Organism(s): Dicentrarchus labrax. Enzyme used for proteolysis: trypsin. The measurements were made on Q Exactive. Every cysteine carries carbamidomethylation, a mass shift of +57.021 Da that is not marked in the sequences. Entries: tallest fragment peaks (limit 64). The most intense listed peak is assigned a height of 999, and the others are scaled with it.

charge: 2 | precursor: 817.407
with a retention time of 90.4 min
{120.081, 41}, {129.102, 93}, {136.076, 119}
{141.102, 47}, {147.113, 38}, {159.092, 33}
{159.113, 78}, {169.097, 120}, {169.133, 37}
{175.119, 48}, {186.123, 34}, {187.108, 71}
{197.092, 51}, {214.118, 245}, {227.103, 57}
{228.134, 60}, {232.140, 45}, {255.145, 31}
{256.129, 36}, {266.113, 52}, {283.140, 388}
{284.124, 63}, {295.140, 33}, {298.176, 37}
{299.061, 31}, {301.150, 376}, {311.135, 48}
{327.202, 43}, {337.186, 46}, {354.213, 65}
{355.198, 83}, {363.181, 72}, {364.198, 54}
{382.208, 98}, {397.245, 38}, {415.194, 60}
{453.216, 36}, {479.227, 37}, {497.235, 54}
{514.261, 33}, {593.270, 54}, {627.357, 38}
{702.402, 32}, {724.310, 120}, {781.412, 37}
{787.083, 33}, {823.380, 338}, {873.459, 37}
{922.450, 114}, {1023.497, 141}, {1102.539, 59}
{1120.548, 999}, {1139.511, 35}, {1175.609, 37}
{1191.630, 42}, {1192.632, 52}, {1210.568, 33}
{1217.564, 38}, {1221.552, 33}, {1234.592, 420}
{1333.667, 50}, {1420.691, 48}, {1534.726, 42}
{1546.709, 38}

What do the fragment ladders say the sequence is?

The precursor, m/z 817.407 with charge state 2+, has neutral mass 1632.799 Da.

y series, C-terminal residue first, counted from water plus a proton (19.018):
y1 175.119: +156.101 = R
y2 232.140: +57.021 = G
y3 363.181: +131.041 = M
y5 593.270: +230.089 = perhaps E + T, or M + V (order unknown)
y6 724.310: +131.040 = M
y7 823.380: +99.070 = V
y8 922.450: +99.070 = V
y9 1023.497: +101.047 = T
y10 1120.548: +97.051 = P
y11 1234.592: +114.044 = N
y12 1333.667: +99.075 = V
y13 1420.691: +87.024 = S
y14 1534.726: +114.035 = N
End of the y ladder to MH+: 99.08 = V

Take a proton (1.007) as the start and read the b series from the N-terminus:
b2 214.118: +213.111 = perhaps G + R, or N + V (order unknown)
b3 301.150: +87.032 = S
b5 514.261: +213.111 = perhaps G + R, or N + V (order unknown)

Combined: VNSVNPTVVM<gap 230.089>MGR. These steps give only the mass of each gap.

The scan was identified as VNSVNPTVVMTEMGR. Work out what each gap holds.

230.089 = TE (calculated 230.090)
The whole peptide comes to 1632.796 Da, against 1632.799 measured.

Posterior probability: 0.99
Fragment assignments: y1 at 175.119; y2 at 232.140; y3 at 363.181; y5 at 593.270; y6 at 724.310; y7 at 823.380; y8 at 922.450; y9 at 1023.497; y10 at 1120.548; y11 at 1234.592; y12 at 1333.667; y13 at 1420.691; y14 at 1534.726; b2 at 214.118; b3 at 301.150; b5 at 514.261; y8-NH3++ at 453.216; y10-H2O at 1102.539; y11-NH3 at 1217.564; b2-NH3 at 197.092; b3-H2O at 283.140; b3-NH3 at 284.124; b4-H2O at 382.208; b5-NH3 at 497.235; a2 at 186.123; int SV-CO at 159.113; int SV-H2O at 169.097; int SV at 187.108; int PTV at 298.176; int PTVV at 397.245; int NSVN at 415.194